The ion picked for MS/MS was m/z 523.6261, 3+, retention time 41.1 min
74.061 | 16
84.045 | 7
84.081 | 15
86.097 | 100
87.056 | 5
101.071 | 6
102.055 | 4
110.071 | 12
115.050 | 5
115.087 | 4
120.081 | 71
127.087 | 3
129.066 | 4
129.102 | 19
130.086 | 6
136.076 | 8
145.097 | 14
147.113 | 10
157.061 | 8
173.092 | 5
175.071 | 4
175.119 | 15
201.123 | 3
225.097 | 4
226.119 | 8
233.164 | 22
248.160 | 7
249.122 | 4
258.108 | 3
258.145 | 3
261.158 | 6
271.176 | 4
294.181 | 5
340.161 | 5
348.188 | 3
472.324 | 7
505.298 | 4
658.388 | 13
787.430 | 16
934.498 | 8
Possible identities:
  TALSHVDNLITGVTK, probability 0.90
Mods: none
Formula: C68H117N19O23
Share of listed intensity explained: 46%
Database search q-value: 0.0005
Order taken from the database: T1-A2, L3-I10, T11-V13
What each peak is:
74.061 | 16 (y1²⁺)
84.045 | 7 (none)
84.081 | 15 (imm K-NH3)
86.097 | 100 (imm L/I)
87.056 | 5 (imm N)
101.071 | 6 (none)
102.055 | 4 (none)
110.071 | 12 (imm H)
115.050 | 5 (none)
115.087 | 4 (none)
120.081 | 71 (none)
127.087 | 3 (none)
129.066 | 4 (none)
129.102 | 19 (y1-H2O)
130.086 | 6 (y1-NH3)
136.076 | 8 (none)
145.097 | 14 (a2)
147.113 | 10 (y1)
157.061 | 8 (none)
173.092 | 5 (b2)
175.071 | 4 (none)
175.119 | 15 (none)
201.123 | 3 (none)
225.097 | 4 (none)
226.119 | 8 (none)
233.164 | 22 (none)
248.160 | 7 (y2)
249.122 | 4 (none)
258.108 | 3 (none)
258.145 | 3 (int. TGV)
261.158 | 6 (none)
271.176 | 4 (none)
294.181 | 5 (none)
340.161 | 5 (none)
348.188 | 3 (none)
472.324 | 7 (none)
505.298 | 4 (y5)
658.388 | 13 (none)
787.430 | 16 (none)
934.498 | 8 (none)
Apparently also in the isolation window: IFEGEALLR (2+), giving y1 175.119, b2 261.158, y4 472.324, y6 658.388, y7 787.430, y8 934.498

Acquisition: Peptides were produced with trypsin as the protease. Fragmented by HCD.